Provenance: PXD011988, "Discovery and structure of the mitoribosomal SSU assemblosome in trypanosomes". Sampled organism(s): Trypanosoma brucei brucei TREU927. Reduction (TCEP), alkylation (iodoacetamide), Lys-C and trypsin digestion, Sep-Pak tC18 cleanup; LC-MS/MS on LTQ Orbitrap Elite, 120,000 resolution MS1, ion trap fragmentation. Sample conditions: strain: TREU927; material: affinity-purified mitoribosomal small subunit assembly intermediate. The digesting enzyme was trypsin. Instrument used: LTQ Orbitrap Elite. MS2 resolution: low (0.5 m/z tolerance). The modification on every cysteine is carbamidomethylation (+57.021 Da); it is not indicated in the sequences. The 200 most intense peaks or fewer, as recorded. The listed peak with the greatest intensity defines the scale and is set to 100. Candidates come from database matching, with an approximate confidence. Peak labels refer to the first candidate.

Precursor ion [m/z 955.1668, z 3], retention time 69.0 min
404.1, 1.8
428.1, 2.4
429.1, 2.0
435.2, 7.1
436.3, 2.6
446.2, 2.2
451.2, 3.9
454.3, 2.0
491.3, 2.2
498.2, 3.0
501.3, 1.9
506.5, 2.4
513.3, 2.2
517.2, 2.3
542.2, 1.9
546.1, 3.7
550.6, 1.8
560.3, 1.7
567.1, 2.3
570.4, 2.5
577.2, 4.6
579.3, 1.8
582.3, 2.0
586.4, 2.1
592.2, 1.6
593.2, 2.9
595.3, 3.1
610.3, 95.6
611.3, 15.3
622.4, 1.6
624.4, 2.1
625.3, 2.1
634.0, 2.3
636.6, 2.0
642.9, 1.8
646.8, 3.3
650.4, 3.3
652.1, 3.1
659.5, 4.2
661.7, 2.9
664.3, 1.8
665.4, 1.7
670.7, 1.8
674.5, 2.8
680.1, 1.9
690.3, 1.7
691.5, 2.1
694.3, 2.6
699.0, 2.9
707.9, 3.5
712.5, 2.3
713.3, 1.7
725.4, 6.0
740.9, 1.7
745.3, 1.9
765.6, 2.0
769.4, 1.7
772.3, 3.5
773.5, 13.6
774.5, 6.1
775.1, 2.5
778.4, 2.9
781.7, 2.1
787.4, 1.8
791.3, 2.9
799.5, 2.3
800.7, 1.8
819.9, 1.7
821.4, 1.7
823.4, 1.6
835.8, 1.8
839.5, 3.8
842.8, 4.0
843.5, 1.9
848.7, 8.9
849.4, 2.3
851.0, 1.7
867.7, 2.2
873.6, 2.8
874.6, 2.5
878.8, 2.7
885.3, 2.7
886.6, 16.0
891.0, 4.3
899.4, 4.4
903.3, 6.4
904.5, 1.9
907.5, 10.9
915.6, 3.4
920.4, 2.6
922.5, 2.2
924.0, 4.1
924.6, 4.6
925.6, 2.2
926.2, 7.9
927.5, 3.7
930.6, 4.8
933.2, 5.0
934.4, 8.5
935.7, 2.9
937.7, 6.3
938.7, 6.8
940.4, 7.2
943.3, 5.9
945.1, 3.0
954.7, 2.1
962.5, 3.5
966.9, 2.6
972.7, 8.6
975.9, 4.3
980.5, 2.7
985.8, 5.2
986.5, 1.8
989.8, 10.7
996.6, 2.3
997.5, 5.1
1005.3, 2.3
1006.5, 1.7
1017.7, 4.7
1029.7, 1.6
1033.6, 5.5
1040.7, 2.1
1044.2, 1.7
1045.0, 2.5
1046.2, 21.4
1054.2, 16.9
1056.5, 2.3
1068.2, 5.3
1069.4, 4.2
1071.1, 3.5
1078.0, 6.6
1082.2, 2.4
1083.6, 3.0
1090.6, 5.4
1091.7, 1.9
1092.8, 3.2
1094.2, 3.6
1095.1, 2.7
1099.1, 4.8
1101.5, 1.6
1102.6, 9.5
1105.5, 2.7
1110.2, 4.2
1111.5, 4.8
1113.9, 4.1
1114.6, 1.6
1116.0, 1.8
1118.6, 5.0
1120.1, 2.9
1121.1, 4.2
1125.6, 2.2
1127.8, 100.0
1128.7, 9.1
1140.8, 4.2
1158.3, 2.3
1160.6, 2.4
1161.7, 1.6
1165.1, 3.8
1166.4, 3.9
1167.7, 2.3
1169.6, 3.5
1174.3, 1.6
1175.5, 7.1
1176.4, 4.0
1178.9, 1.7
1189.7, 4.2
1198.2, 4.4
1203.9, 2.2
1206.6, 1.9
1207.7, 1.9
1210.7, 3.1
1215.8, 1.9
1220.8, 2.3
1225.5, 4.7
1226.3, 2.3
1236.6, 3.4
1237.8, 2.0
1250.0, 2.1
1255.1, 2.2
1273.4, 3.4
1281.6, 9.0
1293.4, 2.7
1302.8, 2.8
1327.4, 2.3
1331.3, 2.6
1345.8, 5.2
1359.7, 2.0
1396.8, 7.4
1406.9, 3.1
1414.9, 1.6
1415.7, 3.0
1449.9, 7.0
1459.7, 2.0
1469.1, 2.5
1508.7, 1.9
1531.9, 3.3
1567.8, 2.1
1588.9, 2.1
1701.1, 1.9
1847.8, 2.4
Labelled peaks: y4+ 513.3, y5+ 610.3, y5+ isotope 611.3, y6+ 773.5, y6+ isotope 774.5, y7+ 886.6, b18++ 989.8, y8+ 1017.7, b8+ 1033.6, b19++ 1046.2, b9+ 1090.6, b9+ isotope 1091.7, b20++ 1127.8, b10+ 1189.7, b23++ 1281.6, b11+ 1302.8, b12+ 1449.9
Suggested sequence: VYDREELQGVLFPAAGTMLYPPLQR - 99%
Modified residues: none
Calculated monoisotopic mass: 2862.4738 Da
Matched intensity: 35%
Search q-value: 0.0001
Source protein: Uncharacterized protein (Tb08.4A8.150, Q57UZ6)
Species: Trypanosoma brucei